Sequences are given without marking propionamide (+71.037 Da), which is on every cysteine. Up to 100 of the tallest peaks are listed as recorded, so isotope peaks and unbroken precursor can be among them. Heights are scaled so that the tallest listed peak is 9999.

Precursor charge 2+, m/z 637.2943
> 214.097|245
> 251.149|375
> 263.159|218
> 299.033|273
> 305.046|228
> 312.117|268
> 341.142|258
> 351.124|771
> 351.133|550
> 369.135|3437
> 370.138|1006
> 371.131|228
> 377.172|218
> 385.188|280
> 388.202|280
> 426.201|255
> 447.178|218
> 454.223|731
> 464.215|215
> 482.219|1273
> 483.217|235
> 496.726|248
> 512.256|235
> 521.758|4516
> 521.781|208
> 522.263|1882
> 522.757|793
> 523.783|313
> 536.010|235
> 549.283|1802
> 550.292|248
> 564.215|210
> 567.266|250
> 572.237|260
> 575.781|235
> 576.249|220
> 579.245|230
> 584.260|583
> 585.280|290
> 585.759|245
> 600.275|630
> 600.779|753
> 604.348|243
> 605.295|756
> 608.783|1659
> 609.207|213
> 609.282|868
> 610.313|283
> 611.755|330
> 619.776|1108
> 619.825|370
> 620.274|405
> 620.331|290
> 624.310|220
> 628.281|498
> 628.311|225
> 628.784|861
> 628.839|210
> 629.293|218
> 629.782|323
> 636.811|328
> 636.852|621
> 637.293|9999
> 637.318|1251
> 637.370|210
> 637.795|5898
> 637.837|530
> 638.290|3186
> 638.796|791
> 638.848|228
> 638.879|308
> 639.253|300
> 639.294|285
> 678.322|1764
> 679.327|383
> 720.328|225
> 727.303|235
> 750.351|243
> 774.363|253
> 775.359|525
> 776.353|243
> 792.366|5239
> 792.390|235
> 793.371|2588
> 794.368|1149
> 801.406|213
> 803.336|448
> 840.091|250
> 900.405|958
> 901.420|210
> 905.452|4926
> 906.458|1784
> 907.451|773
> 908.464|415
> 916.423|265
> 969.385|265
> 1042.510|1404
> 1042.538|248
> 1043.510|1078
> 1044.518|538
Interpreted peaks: 549.283 y4, 678.322 y5 +E, 792.366 y6 +N, 905.452 y7 +I, 1042.510 y8 +H, 521.758 y8++, 608.783 y9++ +C, 369.135 b3 +GCH, 482.219 b4 +I, 774.363 y6-H2O, 600.275 y9-NH3++, 351.124 b3-H2O, 341.142 a3, 454.223 a4, 628.281 prec-H2O++, 628.784 prec-NH3++, 637.293 prec++, 251.149 int. HI, 370.138 b3 isotope, 522.263 y8++ isotope, 600.779 y9-NH3++ isotope, 609.282 y9++ isotope, 637.795 prec++ isotope, 638.290 prec++ 2nd isotope, 638.796 prec++ 3rd isotope, 679.327 y5 isotope, 793.371 y6 isotope, 794.368 y6 2nd isotope, 906.458 y7 isotope, 1043.510 y8 isotope, 1044.518 y8 2nd isotope
Call: GCHINECLSR
Match probability: 99%
Calculated mass: 1272.5703 Da; Precursor mass error: +2.9 ppm; Matched intensity: 73%; Bond coverage: 6 of 9; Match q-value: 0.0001; Taxon: Homo sapiens; Order not shown by the fragments: C7-R10

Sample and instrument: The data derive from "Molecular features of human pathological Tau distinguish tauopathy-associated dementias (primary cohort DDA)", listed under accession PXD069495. The sample was sourced from Homo sapiens. Recorded for this sample: material: cerebral cortex; clinical group: chronic traumatic encephalopathy; extract: sarkosyl-insoluble fraction. Enzyme: trypsin. Instrument: timsTOF Pro.